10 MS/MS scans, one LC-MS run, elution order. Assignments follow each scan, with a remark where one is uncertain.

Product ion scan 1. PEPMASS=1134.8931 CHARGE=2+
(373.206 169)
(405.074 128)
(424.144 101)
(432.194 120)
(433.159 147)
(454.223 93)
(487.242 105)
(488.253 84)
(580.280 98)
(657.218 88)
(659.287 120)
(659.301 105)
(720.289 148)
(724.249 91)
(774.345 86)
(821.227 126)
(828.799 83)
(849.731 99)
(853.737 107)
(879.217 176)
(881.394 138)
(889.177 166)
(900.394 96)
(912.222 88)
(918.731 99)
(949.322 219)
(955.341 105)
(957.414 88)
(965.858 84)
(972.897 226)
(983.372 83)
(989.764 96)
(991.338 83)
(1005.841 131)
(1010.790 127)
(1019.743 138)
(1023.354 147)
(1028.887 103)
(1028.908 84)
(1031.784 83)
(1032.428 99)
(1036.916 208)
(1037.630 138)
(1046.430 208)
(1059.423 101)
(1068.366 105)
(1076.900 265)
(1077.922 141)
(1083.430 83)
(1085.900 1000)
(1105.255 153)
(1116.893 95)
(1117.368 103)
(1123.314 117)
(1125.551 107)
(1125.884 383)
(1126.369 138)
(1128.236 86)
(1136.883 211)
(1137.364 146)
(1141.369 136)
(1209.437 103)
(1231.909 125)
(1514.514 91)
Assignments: 373.206 = y3 | 487.242 = y4 | 659.301 = y6 | 949.322 = y17 2+ | 955.341 = y8 | 1059.423 = y10-H3PO4 | 1085.900 = p-H3PO4 2+ | 1125.884 = p-H2O 2+ | 1126.369 = p-NH3 2+
Possible identities:
1. ENQSEGKGS(ph)DSDS(ph)EGDNPEK 0.50
2. ENQSEGKGSDS(ph)DS(ph)EGDNPEK 0.20
3. ENQS(ph)EGKGSDSDS(ph)EGDNPEK 0.10
4. ENQSEGKGS(ph)DS(ph)DSEGDNPEK 0.05
The site of the modification is ambiguous.
Observed mass: 2267.772 Da

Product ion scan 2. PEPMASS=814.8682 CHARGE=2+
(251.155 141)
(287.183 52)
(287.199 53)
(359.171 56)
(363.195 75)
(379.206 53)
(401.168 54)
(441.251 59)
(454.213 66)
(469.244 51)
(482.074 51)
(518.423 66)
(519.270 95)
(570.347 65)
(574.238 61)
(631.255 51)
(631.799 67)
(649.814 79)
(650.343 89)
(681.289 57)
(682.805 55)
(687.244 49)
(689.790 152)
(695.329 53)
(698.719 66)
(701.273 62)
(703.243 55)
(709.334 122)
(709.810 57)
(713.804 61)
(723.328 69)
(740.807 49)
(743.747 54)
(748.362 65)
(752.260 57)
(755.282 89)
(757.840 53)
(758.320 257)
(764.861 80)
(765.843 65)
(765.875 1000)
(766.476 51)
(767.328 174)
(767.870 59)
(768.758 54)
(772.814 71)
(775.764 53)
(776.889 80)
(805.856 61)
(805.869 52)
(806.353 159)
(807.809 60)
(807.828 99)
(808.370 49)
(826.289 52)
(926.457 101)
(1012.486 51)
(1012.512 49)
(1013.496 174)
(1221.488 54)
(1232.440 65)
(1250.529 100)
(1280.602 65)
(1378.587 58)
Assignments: 363.195 = y3 | 379.206 = b3 | 519.270 = b5-H3PO4 | 650.343 = y6 | 687.244 = b6-NH3 | 689.790 = y13 2+ | 709.334 = y14-H3PO4 2+ | 758.320 = y14 2+ | 765.875 = p-H3PO4 2+ | 805.856 = p-H2O 2+ | 806.353 = p-NH3 2+ | 1012.486 = y10 | 1250.529 = y12 | 1280.602 = y13-H3PO4 | 1378.587 = y13
Possible identities:
1. LHQS(ph)ASSSTSSLSTR 0.75
2. LHQSAS(ph)SSTSSLSTR 0.05
The site of the modification is ambiguous.
Observed mass: 1627.722 Da

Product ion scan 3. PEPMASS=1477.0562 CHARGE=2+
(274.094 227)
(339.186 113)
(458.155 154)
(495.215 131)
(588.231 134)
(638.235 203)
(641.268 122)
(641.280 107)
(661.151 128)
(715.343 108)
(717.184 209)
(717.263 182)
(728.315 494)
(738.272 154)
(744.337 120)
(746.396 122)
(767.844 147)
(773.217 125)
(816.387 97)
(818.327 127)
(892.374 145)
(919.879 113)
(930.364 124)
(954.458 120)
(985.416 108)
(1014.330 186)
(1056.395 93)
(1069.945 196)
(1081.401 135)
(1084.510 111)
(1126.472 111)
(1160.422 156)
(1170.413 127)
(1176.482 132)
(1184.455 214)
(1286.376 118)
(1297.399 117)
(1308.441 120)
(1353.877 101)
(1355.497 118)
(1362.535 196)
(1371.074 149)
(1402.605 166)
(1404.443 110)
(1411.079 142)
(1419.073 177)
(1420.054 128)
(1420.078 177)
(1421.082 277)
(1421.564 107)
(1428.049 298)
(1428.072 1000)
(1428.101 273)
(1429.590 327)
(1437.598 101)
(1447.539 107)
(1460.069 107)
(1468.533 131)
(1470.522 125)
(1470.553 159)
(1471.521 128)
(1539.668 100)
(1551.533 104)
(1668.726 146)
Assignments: 495.215 = y4-NH3 | 588.231 = b5 | 641.280 = y5 | 717.263 = b6 | 728.315 = y6 | 818.327 = b7 | 930.364 = y8 | 1069.945 = y20-H3PO4 2+ | 1355.497 = y24 2+ | 1402.605 = y13 | 1428.072 = p-H3PO4 2+ | 1468.533 = p-NH3 2+ | 1539.668 = y14 | 1551.533 = b13
Possible identities:
1. DQSEQETS(ph)DADQHVTSNASDSESSYR 0.70
2. DQSEQET(ph)SDADQHVTSNASDSESSYR 0.20
The site of the modification is ambiguous.
Observed mass: 2952.098 Da

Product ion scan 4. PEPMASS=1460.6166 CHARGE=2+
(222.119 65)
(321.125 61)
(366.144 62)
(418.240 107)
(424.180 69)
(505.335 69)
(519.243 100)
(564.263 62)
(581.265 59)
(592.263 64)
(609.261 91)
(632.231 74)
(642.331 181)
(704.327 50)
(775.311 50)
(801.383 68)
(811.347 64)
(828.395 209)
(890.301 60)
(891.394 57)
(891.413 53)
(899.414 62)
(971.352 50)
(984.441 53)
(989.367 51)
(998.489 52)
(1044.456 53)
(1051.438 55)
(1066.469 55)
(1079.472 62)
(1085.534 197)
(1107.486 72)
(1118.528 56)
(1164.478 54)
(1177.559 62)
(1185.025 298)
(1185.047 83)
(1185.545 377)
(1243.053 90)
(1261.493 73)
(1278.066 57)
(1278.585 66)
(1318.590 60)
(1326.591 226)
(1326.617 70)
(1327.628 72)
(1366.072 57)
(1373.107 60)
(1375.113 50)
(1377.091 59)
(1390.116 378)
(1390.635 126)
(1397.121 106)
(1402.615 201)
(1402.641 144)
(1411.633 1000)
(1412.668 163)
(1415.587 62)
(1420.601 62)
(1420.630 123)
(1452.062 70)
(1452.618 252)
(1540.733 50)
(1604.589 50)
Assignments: 418.240 = y4 | 642.331 = y6 | 828.395 = y8 | 890.301 = b9 | 891.394 = b10-H3PO4 | 971.352 = b10-H2O | 989.367 = b10 | 998.489 = y10 | 1079.472 = y24-NH3 2+ | 1085.534 = y11 | 1107.486 = y25-H2O 2+ | 1164.478 = b13-H3PO4 | 1185.047 = y26 2+ | 1278.066 = y28 2+ | 1326.591 = y29 2+ | 1411.633 = p-H3PO4 2+
Possible identities:
1. TS(ph)PADHGGSVGSESGGSAVDSVAGEHSVSGR 0.75
2. T(ph)SPADHGGSVGSESGGSAVDSVAGEHSVSGR 0.10
The site of the modification is ambiguous.
Observed mass: 2919.219 Da

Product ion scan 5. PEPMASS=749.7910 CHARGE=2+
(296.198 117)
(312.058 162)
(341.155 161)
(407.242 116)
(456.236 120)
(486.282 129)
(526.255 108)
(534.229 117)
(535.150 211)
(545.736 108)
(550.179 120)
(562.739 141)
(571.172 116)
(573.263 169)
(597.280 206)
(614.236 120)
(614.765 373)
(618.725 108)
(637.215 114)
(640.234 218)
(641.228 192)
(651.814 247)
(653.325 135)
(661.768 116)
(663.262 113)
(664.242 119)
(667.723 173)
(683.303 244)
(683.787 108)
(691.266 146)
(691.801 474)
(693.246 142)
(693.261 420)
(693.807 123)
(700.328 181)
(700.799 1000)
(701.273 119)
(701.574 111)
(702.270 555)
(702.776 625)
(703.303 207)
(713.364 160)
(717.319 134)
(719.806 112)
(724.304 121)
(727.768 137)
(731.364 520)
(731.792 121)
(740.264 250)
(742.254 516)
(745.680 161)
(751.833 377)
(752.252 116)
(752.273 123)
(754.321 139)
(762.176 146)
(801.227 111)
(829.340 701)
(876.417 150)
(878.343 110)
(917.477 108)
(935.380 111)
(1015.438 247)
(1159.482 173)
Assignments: 312.058 = int. S(ph)GS | 571.172 = b6 | 614.765 = y12-H3PO4 2+ | 700.799 = p-H3PO4 2+ | 731.364 = y7-H3PO4 | 829.340 = y7 | 917.477 = y9-H3PO4 | 1015.438 = y9 | 1159.482 = y11
Possible identities:
1. TAS(ph)GSSVTS(ph)LDGTR 0.20
2. TASGS(ph)SVTS(ph)LDGTR 0.20
3. TAS(ph)GSSVTSLDGT(ph)R 0.15
4. TASGS(ph)SVTSLDGT(ph)R 0.15
The site of the modification is ambiguous.
Observed mass: 1497.567 Da

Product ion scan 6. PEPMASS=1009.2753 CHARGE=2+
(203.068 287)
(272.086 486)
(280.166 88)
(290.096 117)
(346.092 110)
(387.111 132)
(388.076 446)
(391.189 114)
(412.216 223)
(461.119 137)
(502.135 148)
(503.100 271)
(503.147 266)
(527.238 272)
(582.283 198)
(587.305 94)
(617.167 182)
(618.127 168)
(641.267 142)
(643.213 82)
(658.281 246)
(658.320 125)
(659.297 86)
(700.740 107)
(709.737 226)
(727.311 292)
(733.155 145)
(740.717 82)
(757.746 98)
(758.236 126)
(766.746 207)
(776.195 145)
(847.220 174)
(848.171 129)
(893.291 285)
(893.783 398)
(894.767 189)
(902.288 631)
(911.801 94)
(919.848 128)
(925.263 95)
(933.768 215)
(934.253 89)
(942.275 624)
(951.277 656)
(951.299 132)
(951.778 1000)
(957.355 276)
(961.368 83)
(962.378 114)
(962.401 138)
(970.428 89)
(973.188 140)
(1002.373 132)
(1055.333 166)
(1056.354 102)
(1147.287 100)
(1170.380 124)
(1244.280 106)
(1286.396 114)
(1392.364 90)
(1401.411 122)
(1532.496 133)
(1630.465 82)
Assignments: 203.068 = y2-H3PO4 | 280.166 = b3-H2O | 290.096 = y3-H3PO4 | 388.076 = y3 | 412.216 = b4 | 503.100 = y4 | 527.238 = b5 | 618.127 = y5 | 641.267 = b6-NH3 | 658.281 = b6 | 727.311 = b7-H3PO4 | 733.155 = y6 | 848.171 = y7 | 957.355 = b9-H3PO4 | 1055.333 = b9 | 1170.380 = b10 | 1532.496 = b14-H3PO4 | 1630.465 = b14
Possible identities:
1. SPLNDMS(ph)DDDDDDDSS(ph)D 0.95
Modified residues: phosphorylation on S7 and phosphorylation on S16
Monoisotopic mass: 2016.5341 Da
Observed mass: 2016.536 Da

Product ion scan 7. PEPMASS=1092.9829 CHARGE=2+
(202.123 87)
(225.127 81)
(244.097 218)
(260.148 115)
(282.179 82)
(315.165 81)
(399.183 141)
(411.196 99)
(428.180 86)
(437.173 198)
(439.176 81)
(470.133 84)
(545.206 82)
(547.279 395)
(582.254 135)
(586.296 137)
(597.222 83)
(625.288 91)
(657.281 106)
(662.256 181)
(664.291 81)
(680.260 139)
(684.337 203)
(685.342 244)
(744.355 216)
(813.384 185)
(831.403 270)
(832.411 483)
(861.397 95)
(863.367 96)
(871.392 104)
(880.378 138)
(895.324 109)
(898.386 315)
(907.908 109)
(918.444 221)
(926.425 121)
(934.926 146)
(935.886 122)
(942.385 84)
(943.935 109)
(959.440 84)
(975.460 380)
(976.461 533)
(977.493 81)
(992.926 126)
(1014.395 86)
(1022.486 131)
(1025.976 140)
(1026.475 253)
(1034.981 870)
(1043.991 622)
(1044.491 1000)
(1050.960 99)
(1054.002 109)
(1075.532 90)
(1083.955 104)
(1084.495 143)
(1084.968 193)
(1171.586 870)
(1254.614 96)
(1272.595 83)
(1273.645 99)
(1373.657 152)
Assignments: 315.165 = b4 | 547.279 = y5 | 586.296 = y11 2+ | 657.281 = b8-H3PO4 | 684.337 = y6 | 744.355 = y15 2+ | 831.403 = y7 | 871.392 = y17 2+ | 895.324 = b10-H2O | 918.444 = y8 | 935.886 = y18 2+ | 943.935 = y20-H3PO4 2+ | 975.460 = y9 | 992.926 = y20 2+ | 1014.395 = b11 | 1043.991 = p-H3PO4 2+ | 1044.491 = p-H3PO4 2+ M+1 | 1083.955 = p-H2O 2+ | 1171.586 = y11 | 1254.614 = y12-H2O | 1373.657 = y13
Possible identities:
1. SLGGESS(ph)GGTTPVGSFHTEAAR 0.50
2. SLGGES(ph)SGGTTPVGSFHTEAAR 0.30
3. SLGGESSGGTT(ph)PVGSFHTEAAR 0.20
The site of the modification is ambiguous.
Observed mass: 2183.951 Da

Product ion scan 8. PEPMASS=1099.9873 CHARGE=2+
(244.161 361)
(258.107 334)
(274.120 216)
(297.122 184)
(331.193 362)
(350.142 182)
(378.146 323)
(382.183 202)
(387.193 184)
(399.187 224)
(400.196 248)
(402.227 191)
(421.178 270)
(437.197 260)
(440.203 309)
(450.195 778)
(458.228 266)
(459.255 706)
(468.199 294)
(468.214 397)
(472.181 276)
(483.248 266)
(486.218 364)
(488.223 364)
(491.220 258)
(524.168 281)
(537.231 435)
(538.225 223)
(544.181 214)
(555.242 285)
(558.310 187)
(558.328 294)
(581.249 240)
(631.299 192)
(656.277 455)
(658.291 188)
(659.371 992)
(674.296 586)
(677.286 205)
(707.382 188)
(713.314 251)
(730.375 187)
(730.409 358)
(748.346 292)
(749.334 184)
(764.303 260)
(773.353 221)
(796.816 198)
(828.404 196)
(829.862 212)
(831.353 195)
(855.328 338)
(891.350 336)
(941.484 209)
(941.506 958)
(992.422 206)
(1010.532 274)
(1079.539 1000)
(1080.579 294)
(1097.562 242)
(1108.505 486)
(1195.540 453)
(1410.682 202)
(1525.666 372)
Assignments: 244.161 = y2 | 274.120 = int. C(cam)L | 331.193 = y3 | 399.187 = b4 | 459.255 = y4 | 468.214 = b5-H2O | 486.218 = b5 | 555.242 = b6-H2O | 558.328 = y5 | 656.277 = b7-H2O | 659.371 = y6 | 674.296 = b7 | 713.314 = b8-H2O | 730.409 = y7 | 891.350 = b9 | 941.506 = y9 | 1010.532 = y10-H3PO4 | 1097.562 = y11-H3PO4 | 1108.505 = y10 | 1195.540 = y11 | 1525.666 = y14
Possible identities:
1. (pyro)-QISSSSTGC(cam)LSS(ph)PNATVQSPK 0.95
Modified residues: cyclisation to pyroglutamate on the N-terminus, carbamidomethylation on C9 and phosphorylation on S12
Monoisotopic mass: 2197.9562 Da
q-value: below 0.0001
Observed mass: 2197.960 Da

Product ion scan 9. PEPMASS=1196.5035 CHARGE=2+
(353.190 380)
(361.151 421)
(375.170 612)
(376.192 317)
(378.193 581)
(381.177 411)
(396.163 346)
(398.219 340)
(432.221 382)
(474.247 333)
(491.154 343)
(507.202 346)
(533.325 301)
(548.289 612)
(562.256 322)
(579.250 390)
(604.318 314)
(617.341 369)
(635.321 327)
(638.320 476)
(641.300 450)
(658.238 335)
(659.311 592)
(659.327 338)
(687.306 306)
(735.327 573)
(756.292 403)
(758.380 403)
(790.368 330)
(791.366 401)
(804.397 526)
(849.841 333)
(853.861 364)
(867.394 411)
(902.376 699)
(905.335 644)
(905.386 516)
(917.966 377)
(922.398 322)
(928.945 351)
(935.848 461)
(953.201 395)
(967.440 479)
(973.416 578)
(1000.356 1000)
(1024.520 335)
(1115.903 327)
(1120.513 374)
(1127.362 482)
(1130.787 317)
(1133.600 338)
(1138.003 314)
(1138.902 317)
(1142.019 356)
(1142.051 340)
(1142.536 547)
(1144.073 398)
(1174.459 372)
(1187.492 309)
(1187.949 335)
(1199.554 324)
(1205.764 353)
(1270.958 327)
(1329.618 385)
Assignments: 376.192 = y3 | 641.300 = b6-H2O | 659.311 = b6 | 758.380 = b7 | 790.368 = y7 | 905.386 = y8 | 1187.492 = p-H2O 2+
Possible identities:
1. VWTSGQVEEY(ph)DLDADDINSR 0.85
Modified residues: phosphorylation on Y10
Monoisotopic mass: 2390.9904 Da
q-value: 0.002
Observed mass: 2390.992 Da

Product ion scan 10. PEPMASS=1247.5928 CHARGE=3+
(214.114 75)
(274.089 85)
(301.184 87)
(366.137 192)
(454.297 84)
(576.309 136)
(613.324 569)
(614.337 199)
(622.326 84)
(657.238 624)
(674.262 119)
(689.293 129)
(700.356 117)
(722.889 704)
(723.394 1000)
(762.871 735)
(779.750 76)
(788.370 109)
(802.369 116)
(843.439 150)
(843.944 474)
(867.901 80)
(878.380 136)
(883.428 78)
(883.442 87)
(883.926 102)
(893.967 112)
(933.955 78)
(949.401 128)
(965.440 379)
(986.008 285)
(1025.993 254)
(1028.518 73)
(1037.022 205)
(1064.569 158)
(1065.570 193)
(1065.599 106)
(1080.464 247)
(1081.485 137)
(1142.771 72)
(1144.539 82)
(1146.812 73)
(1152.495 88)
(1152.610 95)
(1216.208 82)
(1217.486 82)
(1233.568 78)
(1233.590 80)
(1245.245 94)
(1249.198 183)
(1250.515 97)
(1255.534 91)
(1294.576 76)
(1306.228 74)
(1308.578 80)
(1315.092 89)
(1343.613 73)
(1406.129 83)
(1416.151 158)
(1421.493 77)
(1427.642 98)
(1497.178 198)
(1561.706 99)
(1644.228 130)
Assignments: 301.184 = y3 | 576.309 = y13 2+ | 613.324 = y7 | 689.293 = b7 | 700.356 = y8 | 722.889 = y16 2+ | 723.394 = y16 2+ M+1 | 802.369 = b8 | 843.439 = y19 2+ | 893.967 = y20 2+ | 965.440 = b9 | 986.008 = y22 2+ | 1064.569 = y12 | 1065.570 = y12 M+1 | 1080.464 = b10 | 1561.706 = y32-NH3 2+
Possible identities:
1. AMVADNSLYDPES(ph)PVTPSTPGSPPVSPGPLSPGGTPGK 0.60
2. AMVADNSLYDPESPVT(ph)PSTPGSPPVSPGPLSPGGTPGK 0.10
3. AMVADNSLYDPESPVTPSTPGSPPVS(ph)PGPLSPGGTPGK 0.05
The site of the modification is ambiguous.
Observed mass: 3739.757 Da

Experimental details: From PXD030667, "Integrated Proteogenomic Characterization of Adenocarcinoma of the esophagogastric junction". The sample comes from Homo sapiens. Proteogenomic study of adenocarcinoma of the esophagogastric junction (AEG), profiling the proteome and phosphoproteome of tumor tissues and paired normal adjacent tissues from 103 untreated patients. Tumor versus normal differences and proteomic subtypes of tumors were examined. Digestion of the proteins employed trypsin. Which instrument? autoflex.